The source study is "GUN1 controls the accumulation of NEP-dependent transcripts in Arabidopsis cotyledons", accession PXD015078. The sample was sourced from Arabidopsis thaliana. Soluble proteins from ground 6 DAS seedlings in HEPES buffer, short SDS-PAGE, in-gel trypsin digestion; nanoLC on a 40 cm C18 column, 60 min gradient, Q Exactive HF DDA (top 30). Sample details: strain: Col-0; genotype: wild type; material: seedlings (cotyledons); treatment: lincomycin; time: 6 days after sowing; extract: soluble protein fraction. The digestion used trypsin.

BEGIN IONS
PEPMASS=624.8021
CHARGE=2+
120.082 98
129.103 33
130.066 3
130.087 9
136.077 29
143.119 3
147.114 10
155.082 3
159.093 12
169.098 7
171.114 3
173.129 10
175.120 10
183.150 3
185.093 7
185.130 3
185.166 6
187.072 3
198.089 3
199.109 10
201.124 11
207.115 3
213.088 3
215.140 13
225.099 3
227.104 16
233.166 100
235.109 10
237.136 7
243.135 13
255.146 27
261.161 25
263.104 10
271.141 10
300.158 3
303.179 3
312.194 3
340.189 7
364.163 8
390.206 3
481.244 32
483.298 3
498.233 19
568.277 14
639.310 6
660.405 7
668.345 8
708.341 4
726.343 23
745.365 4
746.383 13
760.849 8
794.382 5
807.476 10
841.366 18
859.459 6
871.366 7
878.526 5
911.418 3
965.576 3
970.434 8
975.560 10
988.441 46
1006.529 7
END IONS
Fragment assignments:
255.15 y2
481.24 y4
568.28 y5
639.31 y6
726.34 y7
841.37 y8
988.44 y9
261.16 b2
237.14 y2-18
708.34 y7-18
970.43 y9-18
233.17 a2
185.09 int(SP)
199.11 int(PE-28)
227.10 int(PE)
235.11 int(FD-28)
263.10 int(FD)
364.16 int(PEH)
120.08 Imm-F
What it could be:
  FIFDSASPEHV, almost certain, 99%
PTMs: none
Formula: C58H81N13O18
Calculated mass: 1247.5823 Da
Precursor mass error: +5.9 ppm
Share of listed intensity explained: 58%
Bond coverage: 7 of 10
Observed mass: 1247.590 Da